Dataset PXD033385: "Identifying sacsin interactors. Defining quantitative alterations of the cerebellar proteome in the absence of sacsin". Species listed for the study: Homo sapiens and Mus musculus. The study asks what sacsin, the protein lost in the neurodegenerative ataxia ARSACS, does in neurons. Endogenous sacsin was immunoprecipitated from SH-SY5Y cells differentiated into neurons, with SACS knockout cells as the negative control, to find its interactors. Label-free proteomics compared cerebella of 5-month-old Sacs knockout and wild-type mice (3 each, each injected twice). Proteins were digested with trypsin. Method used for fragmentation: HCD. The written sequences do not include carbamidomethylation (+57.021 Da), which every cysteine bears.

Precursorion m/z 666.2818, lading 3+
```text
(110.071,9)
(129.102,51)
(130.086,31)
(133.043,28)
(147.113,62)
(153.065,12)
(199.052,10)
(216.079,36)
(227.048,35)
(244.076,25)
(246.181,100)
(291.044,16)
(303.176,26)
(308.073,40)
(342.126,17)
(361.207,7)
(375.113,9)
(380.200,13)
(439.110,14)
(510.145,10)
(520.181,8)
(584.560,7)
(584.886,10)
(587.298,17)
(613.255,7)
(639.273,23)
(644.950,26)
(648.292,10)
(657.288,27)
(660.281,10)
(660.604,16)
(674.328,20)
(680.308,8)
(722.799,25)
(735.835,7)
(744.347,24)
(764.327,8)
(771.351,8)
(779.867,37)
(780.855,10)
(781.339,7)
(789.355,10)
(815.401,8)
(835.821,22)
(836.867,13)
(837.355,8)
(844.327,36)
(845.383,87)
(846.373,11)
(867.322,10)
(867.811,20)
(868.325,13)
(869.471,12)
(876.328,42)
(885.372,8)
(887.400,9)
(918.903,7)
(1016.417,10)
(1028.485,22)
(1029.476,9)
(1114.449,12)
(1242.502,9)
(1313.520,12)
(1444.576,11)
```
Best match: CM(ox)MAQYNRHDSPEDVK
Estimated confidence: firm
Runners-up: none found
Modified residues: oxidation on M2; Chemical formula: C80H125N25O29S3; Calculated mass: 1995.8237 Da; Precursor mass error: -0.1 ppm; Backbone bonds with an ion: 11 of 15; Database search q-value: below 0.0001
Annotated peaks: [(110.071, "immonium H"), (129.102, "y1-H2O"), (130.086, "y1-NH3"), (133.043, "a1"), (147.113, "y1"), (244.076, "b2-CH4SO"), (246.181, "y2"), (308.073, "b2"), (342.126, "int. PED"), (361.207, "y3"), (375.113, "b3-CH4SO"), (439.110, "b3"), (510.145, "b4"), (587.298, "y5"), (644.950, "parent-CH4SO^3"), (660.281, "parent-H2O^3"), (660.604, "parent-NH3^3"), (674.328, "y6"), (680.308, "y11^2"), (735.835, "y12-NH3^2"), (744.347, "y12^2"), (771.351, "y7-H2O"), (779.867, "y13^2"), (789.355, "y7"), (836.867, "y14-NH3^2"), (845.383, "y14^2"), (867.322, "b14-H2O^2"), (867.811, "b14-NH3^2"), (876.328, "b14^2"), (918.903, "y15^2")]